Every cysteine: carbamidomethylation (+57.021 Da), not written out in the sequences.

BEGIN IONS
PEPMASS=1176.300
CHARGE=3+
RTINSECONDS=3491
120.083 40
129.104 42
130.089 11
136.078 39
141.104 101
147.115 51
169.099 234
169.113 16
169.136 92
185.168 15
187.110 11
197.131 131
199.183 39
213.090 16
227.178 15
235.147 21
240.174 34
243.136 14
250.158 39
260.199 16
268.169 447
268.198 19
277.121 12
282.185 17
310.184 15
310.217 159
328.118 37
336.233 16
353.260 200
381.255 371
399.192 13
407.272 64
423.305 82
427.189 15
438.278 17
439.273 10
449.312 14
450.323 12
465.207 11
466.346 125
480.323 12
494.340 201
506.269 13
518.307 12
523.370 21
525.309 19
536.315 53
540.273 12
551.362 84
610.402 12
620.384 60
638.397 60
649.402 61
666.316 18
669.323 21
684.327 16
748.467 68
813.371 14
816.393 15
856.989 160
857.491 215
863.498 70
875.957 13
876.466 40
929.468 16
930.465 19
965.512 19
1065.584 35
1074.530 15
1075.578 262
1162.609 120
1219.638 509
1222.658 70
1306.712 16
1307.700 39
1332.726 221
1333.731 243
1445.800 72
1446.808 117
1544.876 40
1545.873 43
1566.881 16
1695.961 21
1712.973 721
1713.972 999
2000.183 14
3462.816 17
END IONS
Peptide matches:
1. (+42.01)-GKEAVLDVIPTDIHQRAPVILGSPDDVLEFLK (90%)
PTMs: acetylation on the N-terminus; Elemental formula: C160H260N40O49; Theoretical neutral mass: 3525.9083 Da; From protein: Fructose-1,6-bisphosphatase 1 (FBP1, P09467); Position in protein: 299-330; Protein's organism: Homo sapiens; Order taken from the database: G1-R16, A17-P18, P24-D25
Fragment annotation:
y1+ +K	147.12
y2+ +L	260.20
y3+ +F	407.27
y4+ +E	536.32
y5+ +L	649.40
y6+ +V	748.47
y7+ +D	863.50
y9+ +PD	1075.58
y10+ +S	1162.61
y11+ +G	1219.64
y12+ +L	1332.73
y13+ +I	1445.80
y14+ +V	1544.88
y16+ +AP	1712.97
y16++	856.99
y1-H2O+	129.10
y1-NH3+	130.09
y4-H2O+	518.31
y16-NH3+	1695.96
internal APV	268.17
internal VIP	310.22
internal PDD	328.12
internal APVI	381.26
internal PVIL	423.31
internal PDDV	427.19
internal PVILG	480.32
internal PDDVL	540.27
internal PDDVLE	669.32
immonium F	120.08
y16++ iso1	857.49
y12+ iso1	1333.73
y13+ iso1	1446.81
y14+ iso1	1545.87
y16+ iso1	1713.97

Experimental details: The sample under study is from Homo sapiens. Frag. method: HCD.